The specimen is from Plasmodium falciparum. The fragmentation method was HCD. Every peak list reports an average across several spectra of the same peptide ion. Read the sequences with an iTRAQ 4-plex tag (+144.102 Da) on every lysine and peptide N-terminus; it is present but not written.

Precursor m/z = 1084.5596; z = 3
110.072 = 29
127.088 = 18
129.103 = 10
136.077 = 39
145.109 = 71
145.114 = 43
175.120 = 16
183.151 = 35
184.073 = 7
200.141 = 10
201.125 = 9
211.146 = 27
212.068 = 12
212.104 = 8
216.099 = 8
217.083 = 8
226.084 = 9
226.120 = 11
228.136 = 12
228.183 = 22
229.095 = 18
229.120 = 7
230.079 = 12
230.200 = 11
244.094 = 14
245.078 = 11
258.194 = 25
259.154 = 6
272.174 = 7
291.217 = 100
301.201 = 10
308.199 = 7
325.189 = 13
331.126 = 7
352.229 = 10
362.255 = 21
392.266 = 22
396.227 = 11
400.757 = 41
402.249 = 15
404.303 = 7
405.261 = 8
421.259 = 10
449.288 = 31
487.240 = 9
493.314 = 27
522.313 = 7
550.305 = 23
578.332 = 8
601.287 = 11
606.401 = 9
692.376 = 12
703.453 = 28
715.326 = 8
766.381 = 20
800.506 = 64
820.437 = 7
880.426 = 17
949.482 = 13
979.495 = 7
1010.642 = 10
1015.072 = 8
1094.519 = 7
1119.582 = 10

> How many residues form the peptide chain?
Residues: 25.

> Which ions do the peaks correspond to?
291.217 -> y1 | 362.255 -> y2 | 449.288 -> y3 | 578.332 -> y4 | 692.376 -> y5 | 820.437 -> y6 | 949.482 -> y7 | 1119.582 -> y9 | 1015.072 -> y16^2+ | 258.194 -> b1 | 421.259 -> b2 | 550.305 -> b3 | 766.381 -> b5 | 880.426 -> b6 | 979.495 -> b7 | 1094.519 -> b8 | 230.200 -> a1 | 522.313 -> a3 | 325.189 -> int PLN | 331.126 -> int TDN | 396.227 -> int PLNA | 136.077 -> immonium Y | 145.109 -> whole tag

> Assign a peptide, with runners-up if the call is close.
IYETDNVDEPLNAIKEAVEQNESAK (high, 99%)

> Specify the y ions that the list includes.
y1, y2, y3, y4, y5, y6, y7, y9 and y16.

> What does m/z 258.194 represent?
At m/z 258.194 the ion is b1, which denotes the first residue (I), charge 1+.